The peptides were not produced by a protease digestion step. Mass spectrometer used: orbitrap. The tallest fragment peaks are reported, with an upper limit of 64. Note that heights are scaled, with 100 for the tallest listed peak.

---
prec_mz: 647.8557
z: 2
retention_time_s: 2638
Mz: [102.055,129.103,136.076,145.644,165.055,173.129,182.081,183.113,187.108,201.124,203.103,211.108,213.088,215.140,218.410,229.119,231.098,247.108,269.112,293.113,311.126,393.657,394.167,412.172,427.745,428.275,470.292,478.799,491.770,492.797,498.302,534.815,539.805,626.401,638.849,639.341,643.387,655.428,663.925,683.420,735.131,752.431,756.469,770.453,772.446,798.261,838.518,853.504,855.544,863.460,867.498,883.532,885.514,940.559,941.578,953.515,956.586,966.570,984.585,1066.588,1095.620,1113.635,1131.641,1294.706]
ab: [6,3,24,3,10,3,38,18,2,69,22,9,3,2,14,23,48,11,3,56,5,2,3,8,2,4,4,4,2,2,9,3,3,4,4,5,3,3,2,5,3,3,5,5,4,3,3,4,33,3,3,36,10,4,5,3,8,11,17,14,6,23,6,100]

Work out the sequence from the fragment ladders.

Since the precursor at m/z 647.8557 has charge 2+, its neutral mass is 1293.697 Da.

Stepping through the y ions from the C-terminus, beginning from water plus a proton (19.018):
y1 182.081: +163.063 = Y
y2 311.126: +129.045 = E
y3 412.172: +101.046 = T
y? 953.515: +541.343 = a gap of unknown composition
y? 1066.588: +113.073 = L/I
Last y ion to whole peptide (MH+): 228.12 = possibly D + L/I, or E + V (order not shown)

From the N-terminus, the b series, with one proton (1.007) as its origin:
b2 229.119: +228.112 = possibly D + L/I, or E + V, or M + P (order not shown)
b4 498.302: +269.183 = possibly L/I + R (order not shown)
b5 626.401: +128.099 = K
b6 683.420: +57.019 = G
b7 770.453: +87.033 = S
b8 883.532: +113.079 = L/I
b9 984.585: +101.053 = T
b10 1113.635: +129.050 = E
The last b ion falls 163.06 short of MH+ minus water, which corresponds to Y

Between the cleavages of b 498.302 and y 953.515, by the precursor mass: 156.11 = R

Reading, N- to C-terminus: [228.112 Da]LRKGSLTEY (unresolved stretches are given as masses). Mass does not tell L from I, so L stands for either.

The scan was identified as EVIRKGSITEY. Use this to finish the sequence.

EV accounts for the 228.112 gap (calc. 228.111).
The whole peptide comes to 1293.693 Da, against 1293.697 measured.

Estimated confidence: 99%
Identified fragments:
1294.706	p
201.124	a2
293.113	y2-18
231.098	int(TE)
182.081	y1
883.532	b8
855.544	a8
136.076	imm(Y)
1113.635	b10
229.119	b2
203.103	int(TE-28)
984.585	b9
1066.588	y9
966.570	b9-18
211.108	b2-18
498.302	b4
956.586	a9
412.172	y3
1095.620	b10-18
102.055	a1
311.126	y2
770.453	b7
683.420	b6
639.341	p-17(2+)
638.849	p-18(2+)
626.401	b5
655.428	a6
953.515	y8
394.167	y3-18
752.431	b7-18
213.088	int(TE-18)
492.797	b9(2+)
215.140	int(IT)